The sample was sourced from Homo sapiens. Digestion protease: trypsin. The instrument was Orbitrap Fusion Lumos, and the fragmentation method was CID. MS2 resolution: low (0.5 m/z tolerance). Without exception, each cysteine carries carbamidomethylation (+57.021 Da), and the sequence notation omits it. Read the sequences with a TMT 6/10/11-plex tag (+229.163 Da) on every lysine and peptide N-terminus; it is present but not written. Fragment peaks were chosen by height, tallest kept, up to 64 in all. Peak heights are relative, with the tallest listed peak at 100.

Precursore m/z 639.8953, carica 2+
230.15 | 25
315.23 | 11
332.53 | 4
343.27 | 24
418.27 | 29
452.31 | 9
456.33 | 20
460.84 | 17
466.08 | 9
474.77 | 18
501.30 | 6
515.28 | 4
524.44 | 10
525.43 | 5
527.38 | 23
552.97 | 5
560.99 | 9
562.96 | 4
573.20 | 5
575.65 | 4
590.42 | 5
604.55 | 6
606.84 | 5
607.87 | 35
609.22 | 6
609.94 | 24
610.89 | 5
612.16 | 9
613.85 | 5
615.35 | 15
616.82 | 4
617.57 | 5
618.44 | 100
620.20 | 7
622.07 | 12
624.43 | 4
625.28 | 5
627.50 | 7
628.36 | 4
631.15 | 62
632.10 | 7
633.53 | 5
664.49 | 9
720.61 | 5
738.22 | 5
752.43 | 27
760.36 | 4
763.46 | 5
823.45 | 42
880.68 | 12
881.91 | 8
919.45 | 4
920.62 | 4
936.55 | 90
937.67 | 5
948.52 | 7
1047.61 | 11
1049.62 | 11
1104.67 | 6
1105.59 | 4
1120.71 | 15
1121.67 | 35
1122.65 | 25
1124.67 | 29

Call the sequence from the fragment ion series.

The neutral mass is 1277.776 Da for the 2+ precursor at m/z 639.8953.

The y series is read from the C-terminus and starts from water plus a proton (19.018):
y 501.30: +482.28 = an unresolved gap
y 615.35: +114.05 = N
y 752.43: +137.08 = H
y 823.45: +71.02 = A
y 936.55: +113.10 = L/I
Gap between the last y ion and the whole peptide (MH+): 342.23 = L/I with the terminal +229.16

From a start of one proton (1.007), the b ions read from the N-terminal end:
b1 343.27: +342.26 = L/I with the terminal +229.16
b2 456.33: +113.06 = L/I
b3 527.38: +71.05 = A
b4 664.49: +137.11 = H
b 948.52: +284.03 = tentatively F + H, or H + M(+15.99), or Q + R, order unknown
b 1047.61: +99.09 = V
b 1104.67: +57.06 = G
Taking water and the last b ion from MH+ leaves 156.10 = R

Given the precursor mass, the b ion at 948.52 and the y ion at 501.30 break bonds that are 170.03 apart: tentatively A + V, or G + L/I, order unknown

These singly charged ions give only part of the sequence: LLAHN[gap 170.03]VGR. Any L could be I.

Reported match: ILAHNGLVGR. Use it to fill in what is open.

170.03 Da is GL, whose residues add up to 170.106.
The peptide's calculated mass is 1277.777 Da.

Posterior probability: 99%
Labelled peaks: 315.23 -> a1, 343.27 -> b1, 418.27 -> b6++, 456.33 -> b2, 474.77 -> b7++, 501.30 -> y5, 524.44 -> b8++, 527.38 -> b3, 615.35 -> y6, 631.15 -> p-H2O++, 664.49 -> b4, 752.43 -> y7, 823.45 -> y8, 919.45 -> y9-NH3, 936.55 -> y9, 937.67 -> y9 isotope, 948.52 -> b7, 1047.61 -> b8, 1104.67 -> b9, 1105.59 -> b9 isotope